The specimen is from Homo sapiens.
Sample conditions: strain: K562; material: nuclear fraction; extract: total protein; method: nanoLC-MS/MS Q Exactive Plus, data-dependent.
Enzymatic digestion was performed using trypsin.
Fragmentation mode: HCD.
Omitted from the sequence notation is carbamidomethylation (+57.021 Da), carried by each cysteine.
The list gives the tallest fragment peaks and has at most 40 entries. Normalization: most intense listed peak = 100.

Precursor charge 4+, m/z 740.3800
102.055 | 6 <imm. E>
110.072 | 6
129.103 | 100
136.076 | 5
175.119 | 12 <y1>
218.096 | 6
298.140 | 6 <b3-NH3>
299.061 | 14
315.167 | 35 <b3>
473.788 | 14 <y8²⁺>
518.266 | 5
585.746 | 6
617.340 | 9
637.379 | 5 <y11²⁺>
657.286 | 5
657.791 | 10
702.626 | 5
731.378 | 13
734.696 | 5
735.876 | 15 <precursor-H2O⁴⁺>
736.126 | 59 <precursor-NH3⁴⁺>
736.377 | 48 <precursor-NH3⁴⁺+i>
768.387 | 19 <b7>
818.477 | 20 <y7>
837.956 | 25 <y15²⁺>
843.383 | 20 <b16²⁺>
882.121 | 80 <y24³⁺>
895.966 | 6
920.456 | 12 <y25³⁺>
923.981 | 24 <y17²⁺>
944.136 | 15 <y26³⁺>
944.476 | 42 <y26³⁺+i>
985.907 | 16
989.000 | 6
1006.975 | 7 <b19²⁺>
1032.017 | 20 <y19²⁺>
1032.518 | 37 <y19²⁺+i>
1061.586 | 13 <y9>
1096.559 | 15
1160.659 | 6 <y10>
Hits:
1. KADPENIKSEGDGTQDIVDKSSEKLVR | 99%
Modified residues: none
Molecular formula: C123H208N36O48
Calculated mass: 2957.4942 Da
Precursor mass error: -1.1 ppm
Bonds covered: 13 of 26
From protein: Telomere-associated protein RIF1 (RIF1, Q5UIP0)
Organism: Homo sapiens
Precursor neutral mass: 2957.491 Da